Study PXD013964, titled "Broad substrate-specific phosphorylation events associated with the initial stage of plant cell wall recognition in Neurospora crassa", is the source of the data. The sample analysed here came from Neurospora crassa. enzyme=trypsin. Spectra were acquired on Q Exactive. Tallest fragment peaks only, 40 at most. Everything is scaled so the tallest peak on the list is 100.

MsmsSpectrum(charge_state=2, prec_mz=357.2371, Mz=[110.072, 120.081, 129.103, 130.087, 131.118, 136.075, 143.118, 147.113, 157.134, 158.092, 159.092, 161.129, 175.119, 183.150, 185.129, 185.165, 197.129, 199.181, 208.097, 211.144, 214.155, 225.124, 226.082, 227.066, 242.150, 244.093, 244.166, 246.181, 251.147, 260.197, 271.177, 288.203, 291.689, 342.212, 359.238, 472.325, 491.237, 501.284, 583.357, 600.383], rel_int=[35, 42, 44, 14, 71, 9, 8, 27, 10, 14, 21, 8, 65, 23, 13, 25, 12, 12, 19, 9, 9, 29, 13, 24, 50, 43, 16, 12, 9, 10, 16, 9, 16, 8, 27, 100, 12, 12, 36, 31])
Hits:
1. AVALIAR, 60%
Observed mass: 712.460 Da
Assigned peaks:
- 143.12: a2+
- 158.09: y1-NH3+
- 175.12: y1+
- 214.16: a3+
- 242.15: b3+
- 342.21: y3-NH3+
- 359.24: y3+
- 472.33: y4+